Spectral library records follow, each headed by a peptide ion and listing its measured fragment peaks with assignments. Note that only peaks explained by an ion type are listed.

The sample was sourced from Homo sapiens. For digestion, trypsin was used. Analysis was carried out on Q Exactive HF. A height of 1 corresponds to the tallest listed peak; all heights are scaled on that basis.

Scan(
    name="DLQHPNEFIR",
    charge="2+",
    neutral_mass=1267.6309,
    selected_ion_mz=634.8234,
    x=[101.071, 102.055, 110.072, 120.081, 175.119, 201.124, 229.119, 341.144, 357.176, 388.207, 435.270, 447.735, 456.737, 466.240, 488.213, 494.237, 511.762, 512.255, 564.315, 626.311, 678.354, 757.395, 758.392, 775.410, 912.469, 981.433, 1040.517],
    ab=[0.12, 0.01, 0.44, 0.03, 0.12, 0.22, 0.09, 0.01, 0.06, 0.02, 0.02, 0.09, 0.16, 0.07, 0.02, 0.05, 0.05, 0.03, 0.01, 0.02, 0.06, 0.01, 0.02, 1.00, 0.25, 0.02, 0.02],
    annotation=["Imm-Q", "Imm-E", "Imm-H", "Imm-F", "y1", "a2", "b2", "internal-PNE", "b3", "y6^2", "y3", "y7-H2O^2", "y7^2", "a4", "internal-PNEF", "b4", "y8-H2O^2", "y8-NH3^2", "y4", "precursor-NH3^2", "y5", "y6-H2O", "y6-NH3", "y6", "y7", "b8", "y8"]
)
Match probability: 0.99

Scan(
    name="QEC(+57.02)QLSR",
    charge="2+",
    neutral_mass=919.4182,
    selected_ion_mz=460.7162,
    x=[101.072, 102.056, 133.043, 158.092, 175.119, 240.097, 241.081, 262.151, 375.236, 401.110, 451.710, 486.268, 503.289, 663.325, 792.374],
    ab=[0.12, 0.07, 0.52, 0.09, 0.67, 0.28, 0.09, 0.56, 0.51, 0.15, 1.00, 0.14, 0.39, 0.68, 0.11],
    annotation=["a1", "Imm-E", "Imm-C(cam)", "y1-NH3", "y1", "b2-H2O", "b2-NH3", "y2", "y3", "b3-NH3", "precursor-H2O^2", "y4-NH3", "y4", "y5", "y6"]
)
Match probability: 0.99

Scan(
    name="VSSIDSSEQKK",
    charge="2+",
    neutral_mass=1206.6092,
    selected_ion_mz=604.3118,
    x=[129.103, 147.112, 159.113, 187.105, 275.210, 706.376, 821.401],
    ab=[0.48, 0.30, 0.29, 0.24, 0.34, 0.23, 1.00],
    annotation=["y1-H2O", "y1", "a2", "b2", "y2", "y6", "y7"]
)
Match probability: 0.99